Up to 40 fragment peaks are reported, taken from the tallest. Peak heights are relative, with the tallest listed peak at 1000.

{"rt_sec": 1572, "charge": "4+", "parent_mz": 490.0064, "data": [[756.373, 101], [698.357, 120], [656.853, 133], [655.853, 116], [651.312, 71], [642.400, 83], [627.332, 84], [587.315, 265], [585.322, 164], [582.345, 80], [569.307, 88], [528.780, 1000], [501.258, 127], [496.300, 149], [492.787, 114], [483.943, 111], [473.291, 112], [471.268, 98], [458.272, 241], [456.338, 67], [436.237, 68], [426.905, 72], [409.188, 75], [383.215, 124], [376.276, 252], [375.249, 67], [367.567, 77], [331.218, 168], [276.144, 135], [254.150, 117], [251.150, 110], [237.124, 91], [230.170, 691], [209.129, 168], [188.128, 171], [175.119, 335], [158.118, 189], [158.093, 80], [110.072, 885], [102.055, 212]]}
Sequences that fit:
- (tmt)-TPLERDDLHESM(ox)LR (probable, 90%)
Modifications: a TMT 6/10/11-plex tag on the N-terminus and oxidation on M12
Formula: C79[13C]4H138N23[15N]O28S
Calculated mass: 1955.9938 Da
Precursor error: +1.4 ppm
Explained intensity: 61%
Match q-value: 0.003
Observed mass: 1955.996 Da
Stretches of unproven order: P2-D6, E10-L13
Assigned peaks:
* 175.12 = y1
* 651.31 = y5
* 331.22 = b1
* 471.27 = b6^2
* 528.78 = b7^2
* 585.32 = b8^2
* 436.24 = b9^3
* 158.09 = y1-NH3
* 458.27 = y4-CH4SO
* 587.32 = y5-CH4SO
* 756.37 = y12-H2O^2
* 251.15 = internal LH
* 102.06 = imm. E
* 110.07 = imm. H
* 230.17 = intact tag

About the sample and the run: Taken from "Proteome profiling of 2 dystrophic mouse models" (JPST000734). Taxonomy: Mus musculus. Proteolysis: trypsin. The spectra come from Q Exactive, and fragmentation was by HCD.